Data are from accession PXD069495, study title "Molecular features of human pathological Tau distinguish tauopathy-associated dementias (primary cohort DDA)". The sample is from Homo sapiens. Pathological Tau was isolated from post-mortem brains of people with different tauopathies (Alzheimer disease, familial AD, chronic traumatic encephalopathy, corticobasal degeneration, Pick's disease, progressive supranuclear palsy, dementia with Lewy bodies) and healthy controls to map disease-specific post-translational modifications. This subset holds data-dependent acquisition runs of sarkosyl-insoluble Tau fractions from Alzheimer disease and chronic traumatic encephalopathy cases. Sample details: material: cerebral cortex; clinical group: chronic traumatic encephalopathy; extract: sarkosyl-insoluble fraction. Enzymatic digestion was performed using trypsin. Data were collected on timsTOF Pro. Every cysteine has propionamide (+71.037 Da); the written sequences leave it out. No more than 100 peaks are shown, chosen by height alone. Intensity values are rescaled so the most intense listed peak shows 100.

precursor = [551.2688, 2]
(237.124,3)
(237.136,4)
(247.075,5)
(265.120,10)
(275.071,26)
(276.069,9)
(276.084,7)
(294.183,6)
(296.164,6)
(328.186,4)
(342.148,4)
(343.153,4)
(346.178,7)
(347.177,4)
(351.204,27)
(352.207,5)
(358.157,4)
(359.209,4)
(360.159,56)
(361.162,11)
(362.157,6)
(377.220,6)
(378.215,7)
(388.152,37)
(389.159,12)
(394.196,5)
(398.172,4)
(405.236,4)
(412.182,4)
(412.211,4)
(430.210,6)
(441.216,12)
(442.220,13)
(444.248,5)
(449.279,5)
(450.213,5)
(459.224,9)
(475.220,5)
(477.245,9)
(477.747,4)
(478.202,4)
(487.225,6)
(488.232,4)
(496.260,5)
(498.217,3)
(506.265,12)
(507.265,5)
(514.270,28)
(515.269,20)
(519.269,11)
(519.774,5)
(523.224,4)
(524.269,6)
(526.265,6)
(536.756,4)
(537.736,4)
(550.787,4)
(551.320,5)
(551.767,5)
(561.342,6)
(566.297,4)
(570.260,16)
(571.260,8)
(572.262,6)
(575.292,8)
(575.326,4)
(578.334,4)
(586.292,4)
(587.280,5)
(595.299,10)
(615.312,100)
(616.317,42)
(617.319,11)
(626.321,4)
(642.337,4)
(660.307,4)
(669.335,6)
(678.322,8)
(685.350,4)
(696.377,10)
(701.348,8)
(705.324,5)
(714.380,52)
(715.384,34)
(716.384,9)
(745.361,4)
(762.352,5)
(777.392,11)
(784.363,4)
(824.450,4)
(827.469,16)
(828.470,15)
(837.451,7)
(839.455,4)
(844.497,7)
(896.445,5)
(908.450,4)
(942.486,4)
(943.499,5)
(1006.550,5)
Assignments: 351.204 -> y3+ | 514.270 -> y4+ | 615.312 -> y5+ | 714.380 -> y6+ | 827.469 -> y7+ | 942.486 -> y8+ | 275.071 -> b2+ | 388.152 -> b3+ | 487.225 -> b4+ | 496.260 -> y4-H2O+ | 696.377 -> y6-H2O+ | 405.236 -> y7-H2O++ | 570.260 -> b5-H2O+ | 247.075 -> a2+ | 360.159 -> a3+ | 237.124 -> int(TY-CO) | 265.120 -> int(TY) | 328.186 -> int(DLV) | 352.207 -> y3+ 13C | 361.162 -> a3+ 13C | 488.232 -> b4+ 13C | 515.269 -> y4+ 13C | 571.260 -> b5-H2O+ 13C | 616.317 -> y5+ 13C | 617.319 -> y5+ 13C2 | 715.384 -> y6+ 13C | 716.384 -> y6+ 13C2 | 828.470 -> y7+ 13C
Assignment: [+27.9949]-MDLVTYFGK
Estimated probability: 85%
Mods: formylation on the N-terminus
Formula: C51H76N10O15S
Calculated monoisotopic mass: 1100.5212 Da
Mass error: +1.6 ppm
Share of listed intensity explained: 58%
Measured neutral mass: 1100.523 Da